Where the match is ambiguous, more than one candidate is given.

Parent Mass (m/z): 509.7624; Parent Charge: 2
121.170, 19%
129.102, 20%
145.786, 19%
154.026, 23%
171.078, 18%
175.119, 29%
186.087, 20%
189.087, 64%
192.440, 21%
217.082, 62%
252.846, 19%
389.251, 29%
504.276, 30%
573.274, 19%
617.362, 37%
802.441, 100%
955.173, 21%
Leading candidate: SEGQIDTLR
How sure: firm
Elemental formula: C41H71N13O17
Intensity explained: 68%
Backbone bonds with an ion: 5 of 8
Measured neutral mass: 1017.510 Da
Specificity: one end was not made by the enzyme
Residues the ladder does not order: S1-E2, G3-Q4, T7-L8
Identified fragments: y(1)+ +R (175.119) | y(3)+ +TL (389.251) | y(4)+ +D (504.276) | y(5)+ +I (617.362) | y(7)+ +GQ (802.441) | b(2)+ +SE (217.082) | a(2)+ (189.087) | int GQ (186.087)

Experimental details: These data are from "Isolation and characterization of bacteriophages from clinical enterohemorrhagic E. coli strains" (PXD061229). Eight temperate bacteriophages isolated from clinical enterohemorrhagic E. coli isolates were characterized by genome sequencing, electron microscopy and receptor identification. Proteomics of CsCl-purified phage particles confirmed which predicted phage proteins are present in the virions. Each run is one purified phage. Recorded for this sample: organism: Escherichia phage; strain: phi419; material: CsCl-purified phage particles; shiga toxin gene: stx2a present. Proteins were digested with trypsin. Measured on Orbitrap Fusion Lumos (HCD).